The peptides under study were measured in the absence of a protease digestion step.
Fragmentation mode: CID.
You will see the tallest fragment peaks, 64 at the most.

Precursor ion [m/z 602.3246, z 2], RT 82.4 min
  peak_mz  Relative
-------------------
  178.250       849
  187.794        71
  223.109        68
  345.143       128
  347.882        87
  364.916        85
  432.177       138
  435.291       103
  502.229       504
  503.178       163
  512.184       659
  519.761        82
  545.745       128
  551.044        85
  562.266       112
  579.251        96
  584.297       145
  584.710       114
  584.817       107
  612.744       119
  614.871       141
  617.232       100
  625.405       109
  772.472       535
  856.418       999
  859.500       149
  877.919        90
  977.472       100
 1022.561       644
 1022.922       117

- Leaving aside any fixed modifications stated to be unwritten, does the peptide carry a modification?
  Nope.

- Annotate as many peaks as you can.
  345.143 -> y2 +YY; 432.177 -> y3 +S; 579.251 -> y4 +F; 977.472 -> y7 +ERL; 625.405 -> b5; 772.472 -> b6 +F; 859.500 -> b7 +S; 1022.561 -> b8 +Y

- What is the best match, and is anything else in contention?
  LLERLFSYY (99%)

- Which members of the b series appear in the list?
  b5, b6, b7 and b8.

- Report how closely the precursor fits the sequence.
  The calculated m/z comes out at 602.3241, for an error of +0.9 ppm.